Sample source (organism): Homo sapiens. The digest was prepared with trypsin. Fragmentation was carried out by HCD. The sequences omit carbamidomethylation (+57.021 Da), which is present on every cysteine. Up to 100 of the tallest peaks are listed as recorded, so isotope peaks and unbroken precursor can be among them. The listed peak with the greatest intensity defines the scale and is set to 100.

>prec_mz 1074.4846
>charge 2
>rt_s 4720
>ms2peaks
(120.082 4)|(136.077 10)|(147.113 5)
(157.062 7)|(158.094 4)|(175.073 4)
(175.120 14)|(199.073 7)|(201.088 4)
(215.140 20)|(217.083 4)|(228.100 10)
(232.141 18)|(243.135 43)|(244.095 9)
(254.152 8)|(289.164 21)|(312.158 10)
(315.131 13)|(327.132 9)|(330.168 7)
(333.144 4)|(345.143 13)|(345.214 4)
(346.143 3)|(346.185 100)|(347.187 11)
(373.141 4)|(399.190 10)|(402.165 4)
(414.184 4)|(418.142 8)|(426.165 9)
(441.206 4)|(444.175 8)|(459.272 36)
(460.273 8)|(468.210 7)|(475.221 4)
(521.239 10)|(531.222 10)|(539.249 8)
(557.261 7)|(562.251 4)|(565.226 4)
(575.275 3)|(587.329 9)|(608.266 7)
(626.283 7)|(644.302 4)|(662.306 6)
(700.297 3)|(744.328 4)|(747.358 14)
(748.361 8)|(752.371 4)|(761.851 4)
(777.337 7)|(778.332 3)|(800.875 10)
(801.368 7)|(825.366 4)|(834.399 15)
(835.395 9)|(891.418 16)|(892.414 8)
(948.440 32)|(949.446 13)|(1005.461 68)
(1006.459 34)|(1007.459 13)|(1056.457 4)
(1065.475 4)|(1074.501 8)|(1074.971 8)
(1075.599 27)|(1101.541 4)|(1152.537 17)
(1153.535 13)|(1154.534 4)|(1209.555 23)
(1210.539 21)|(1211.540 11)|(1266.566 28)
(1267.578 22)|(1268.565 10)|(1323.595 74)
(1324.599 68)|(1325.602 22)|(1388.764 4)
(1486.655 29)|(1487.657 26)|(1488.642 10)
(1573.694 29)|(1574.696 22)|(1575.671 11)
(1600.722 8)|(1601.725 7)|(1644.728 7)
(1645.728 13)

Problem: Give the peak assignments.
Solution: 175.12 [y1 +R], 232.14 [y2 +G], 289.16 [y3 +G], 346.19 [y4 +G], 459.27 [y5 +L], 587.33 [y6 +Q], 747.36 [y7 +C], 834.40 [y8 +S], 891.42 [y9 +G], 948.44 [y10 +G], 1005.46 [y11 +G], 1152.54 [y12 +F], 1209.56 [y13 +G], 1266.57 [y14 +G], 1323.60 [y15 +G], 1486.66 [y16 +Y], 1573.69 [y17 +S], 1644.73 [y18 +A], 243.14 [b2 +LQ(+0.98)], 330.17 [b3 +S], 575.28 [b6 +SSA], 662.31 [b7 +S], 825.37 [b8 +Y], 158.09 [y1-NH3], 312.16 [b3-H2O], 399.19 [b4-H2O], 557.26 [b6-H2O], 644.30 [b7-H2O], 215.14 [a2], 1065.48 [precursor-H2O++], 157.06 [int(SS-H2O)], 175.07 [int(SS)], 199.07 [int(Q(+0.98)S-H2O)], 217.08 [int(Q(+0.98)S)], 333.14 [int(SSSA)], 120.08 [F immonium], 136.08 [Y immonium], 347.19 [y4 13C], 460.27 [y5 13C], 748.36 [y7 13C], 835.40 [y8 13C], 892.41 [y9 13C], 949.45 [y10 13C], 1006.46 [y11 13C], 1007.46 [y11 13C2], 1153.54 [y12 13C], 1154.53 [y12 13C2], 1267.58 [y14 13C], 1324.60 [y15 13C], 1325.60 [y15 13C2], 1487.66 [y16 13C], 1574.70 [y17 13C], 1645.73 [y18 13C]

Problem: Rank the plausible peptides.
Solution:
#1 LQ(+0.98)SSSASYGGGFGGGSCQLGGGR - 0.99

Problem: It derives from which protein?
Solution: Keratin, type I cytoskeletal 13 (KRT13, P13646), residues 5 to 27.

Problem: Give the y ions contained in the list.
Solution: y1, y2, y3, y4, y5, y6, y7, y8, y9, y10, y11, y12, y13, y14, y15, y16, y17 and y18.

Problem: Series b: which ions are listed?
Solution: b2, b3, b6, b7 and b8.

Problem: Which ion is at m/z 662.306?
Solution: The ion at m/z 662.306 is b7, corresponding to the first 7 residues (LQSSSAS), charge 1+.